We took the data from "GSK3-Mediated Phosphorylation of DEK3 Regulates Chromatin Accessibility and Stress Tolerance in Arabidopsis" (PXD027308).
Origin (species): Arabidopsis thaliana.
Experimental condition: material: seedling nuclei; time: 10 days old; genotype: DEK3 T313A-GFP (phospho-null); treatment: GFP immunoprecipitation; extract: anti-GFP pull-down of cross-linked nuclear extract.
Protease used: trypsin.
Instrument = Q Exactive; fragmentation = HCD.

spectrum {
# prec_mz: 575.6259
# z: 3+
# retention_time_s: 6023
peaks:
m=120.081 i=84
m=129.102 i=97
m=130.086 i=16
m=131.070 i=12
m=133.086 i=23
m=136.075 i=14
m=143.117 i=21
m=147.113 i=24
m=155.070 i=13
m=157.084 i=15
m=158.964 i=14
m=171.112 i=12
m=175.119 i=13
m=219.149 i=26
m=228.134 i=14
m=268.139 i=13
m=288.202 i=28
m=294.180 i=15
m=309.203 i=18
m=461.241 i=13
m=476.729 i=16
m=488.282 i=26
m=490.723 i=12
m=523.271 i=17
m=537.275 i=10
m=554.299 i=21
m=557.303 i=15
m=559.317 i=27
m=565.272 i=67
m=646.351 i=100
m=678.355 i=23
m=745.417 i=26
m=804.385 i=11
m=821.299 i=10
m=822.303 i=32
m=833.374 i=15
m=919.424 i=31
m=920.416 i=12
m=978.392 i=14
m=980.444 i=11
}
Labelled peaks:
  147.113 y1 +K
  294.180 y2 +F
  554.299 y4 +PY
  804.385 y6 +YS
  919.424 y7 +D
  268.139 b2 +Q[-17.0265]R
  565.272 b5 +PAE
  678.355 b6 +I
  461.241 b8²⁺ +KD
  129.102 y1-H2O
  130.086 y1-NH3
  537.275 y4-NH3
  120.081 F immonium
  136.075 Y immonium
What it could be: {"Q[-17.0265]RPAEIKDYSPYFK": "70%"}
Precursor neutral mass: 1723.856 Da